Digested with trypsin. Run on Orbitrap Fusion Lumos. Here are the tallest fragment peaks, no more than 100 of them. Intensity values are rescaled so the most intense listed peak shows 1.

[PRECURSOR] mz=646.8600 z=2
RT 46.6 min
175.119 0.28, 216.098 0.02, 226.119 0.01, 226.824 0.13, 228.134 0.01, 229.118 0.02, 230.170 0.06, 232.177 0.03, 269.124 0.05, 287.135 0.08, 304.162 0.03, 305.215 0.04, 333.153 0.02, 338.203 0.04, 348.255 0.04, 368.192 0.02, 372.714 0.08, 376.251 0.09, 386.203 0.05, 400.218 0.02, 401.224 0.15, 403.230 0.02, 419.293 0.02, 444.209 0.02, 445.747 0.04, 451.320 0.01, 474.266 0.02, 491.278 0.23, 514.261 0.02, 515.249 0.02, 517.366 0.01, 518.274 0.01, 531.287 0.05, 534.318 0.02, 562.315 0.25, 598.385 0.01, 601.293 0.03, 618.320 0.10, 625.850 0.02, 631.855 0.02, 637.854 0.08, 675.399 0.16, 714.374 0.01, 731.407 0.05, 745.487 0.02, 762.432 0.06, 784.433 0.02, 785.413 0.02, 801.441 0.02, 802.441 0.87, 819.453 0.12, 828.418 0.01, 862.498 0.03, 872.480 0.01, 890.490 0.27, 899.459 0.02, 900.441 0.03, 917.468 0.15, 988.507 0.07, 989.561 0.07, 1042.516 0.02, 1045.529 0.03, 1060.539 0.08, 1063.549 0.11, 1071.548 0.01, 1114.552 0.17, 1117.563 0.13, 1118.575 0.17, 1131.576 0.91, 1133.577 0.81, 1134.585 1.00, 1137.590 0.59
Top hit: [+304.2071]-ADAISGAVER
ID confidence: 99%
Alternatives: none close
Mods: a TMTpro tag on the N-terminus
Monoisotopic mass: 1291.7057 Da
Precursor error: -0.2 ppm
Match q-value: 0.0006
Measured neutral mass: 1291.705 Da
Cleavage: one end was not made by the enzyme
Order not shown by the fragments: none
Ion assignments: y8 802.441, y1 175.119, b7 890.490, b3 562.315, b2 491.278, b4 675.399, y9 917.468, b6 819.453, y6 618.320, b1 376.251, y2-NH3 287.135, prec-H2O(2+) 637.854, b8 989.561, b5 762.432, y5 531.287, y7 731.407, y3-NH3 386.203, whole tag 305.215, a1 348.255, y6-NH3 601.293, y9-NH3 900.441, a7 862.498, y2 304.162, b6-H2O 801.441, y8-H2O 784.433, y4 474.266, y5-NH3 514.261, a3 534.318, y8-NH3 785.413, y9-H2O 899.459, int SGA 216.098, y3 403.230, int GAV 228.134, y7-NH3 714.374, b7-H2O 872.480